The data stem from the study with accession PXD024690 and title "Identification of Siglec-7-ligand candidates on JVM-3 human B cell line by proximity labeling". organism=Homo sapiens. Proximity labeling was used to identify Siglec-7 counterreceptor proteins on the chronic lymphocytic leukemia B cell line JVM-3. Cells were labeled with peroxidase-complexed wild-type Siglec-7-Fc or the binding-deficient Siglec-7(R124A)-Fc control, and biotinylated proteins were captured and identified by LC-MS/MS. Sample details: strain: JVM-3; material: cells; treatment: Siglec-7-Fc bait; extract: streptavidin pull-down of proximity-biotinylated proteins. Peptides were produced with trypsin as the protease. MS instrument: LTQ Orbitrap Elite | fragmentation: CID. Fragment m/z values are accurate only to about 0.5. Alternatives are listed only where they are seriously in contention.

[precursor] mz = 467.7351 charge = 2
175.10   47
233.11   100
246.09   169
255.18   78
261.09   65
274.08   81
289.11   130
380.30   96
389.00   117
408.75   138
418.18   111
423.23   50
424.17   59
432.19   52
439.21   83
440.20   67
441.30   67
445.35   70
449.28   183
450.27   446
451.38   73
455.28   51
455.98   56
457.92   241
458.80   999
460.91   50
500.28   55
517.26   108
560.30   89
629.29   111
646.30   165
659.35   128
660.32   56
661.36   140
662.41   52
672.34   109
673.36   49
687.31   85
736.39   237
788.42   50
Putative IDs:
* [Formyl]-FLEQQNK (85%)
Modifications: formylation on the N-terminus
Molecular formula: C41H63N11O14
Precursor mass error: +0.1 ppm
Bond coverage: 4 of 6
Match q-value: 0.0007
Neutral mass: 933.456 Da
Explained peaks: 517.26 = y4; 646.30 = y5; 380.30 = y6²⁺; 289.11 = b2; 418.18 = b3; 788.42 = b6; 500.28 = y4-NH3; 629.29 = y5-NH3; 458.80 = prec-H2O²⁺